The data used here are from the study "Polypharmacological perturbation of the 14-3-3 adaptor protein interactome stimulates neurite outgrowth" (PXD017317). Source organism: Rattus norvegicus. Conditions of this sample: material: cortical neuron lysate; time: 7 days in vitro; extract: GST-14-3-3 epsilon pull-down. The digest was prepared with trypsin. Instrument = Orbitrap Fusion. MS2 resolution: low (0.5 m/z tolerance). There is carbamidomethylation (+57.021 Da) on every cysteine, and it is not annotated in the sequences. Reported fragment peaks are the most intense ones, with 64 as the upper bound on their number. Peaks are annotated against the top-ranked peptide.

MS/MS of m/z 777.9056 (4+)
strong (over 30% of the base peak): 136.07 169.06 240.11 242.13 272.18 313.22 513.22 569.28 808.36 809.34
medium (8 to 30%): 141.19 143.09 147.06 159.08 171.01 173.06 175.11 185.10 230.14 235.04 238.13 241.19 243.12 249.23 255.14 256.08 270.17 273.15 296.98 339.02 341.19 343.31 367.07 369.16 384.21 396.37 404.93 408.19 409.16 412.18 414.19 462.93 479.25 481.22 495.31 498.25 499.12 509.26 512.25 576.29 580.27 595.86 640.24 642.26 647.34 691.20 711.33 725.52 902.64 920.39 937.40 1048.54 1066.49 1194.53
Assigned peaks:
m/z 175.11: y1 +R
m/z 272.18: y2 +P
m/z 498.25: y4 +PE
m/z 569.28: y5 +A
m/z 640.24: y6 +A
m/z 711.33: y7 +A
m/z 808.36: y8 +P
m/z 937.40: y9 +E
m/z 1066.49: y10 +E
m/z 1194.53: y11 +Q
m/z 725.52: y14++ +PSA
m/z 171.01: b2 +AV
m/z 242.13: b3 +A
m/z 341.19: b4 +V
m/z 412.18: b5 +A
m/z 513.22: b6 +T
m/z 255.14: y2-NH3
m/z 481.22: y4-NH3
m/z 495.31: b6-H2O
m/z 143.09: a2
m/z 313.22: a4
m/z 384.21: a5 or y3-NH3
m/z 920.39: b11 or y9-NH3
m/z 499.12: y4 M+1
m/z 809.34: y8 M+1
Potential peptides:
#1 AVAVATPAPAAPAAVSAAATPSAQEEPAAAPEPR - confident, 99%
PTMs: none; Monoisotopic mass: 3107.5887 Da; Error: +1.5 ppm; Intensity explained: 51%; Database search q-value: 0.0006; Source protein: Serine and arginine repetitive matrix 1 (Srrm1, F7FND9); Residues: 853-886; Species: Rattus norvegicus; Neutral mass: 3107.593 Da; Order not fixed by the main ion series: A1-V2, P7-T20, P21-A23, P31-E32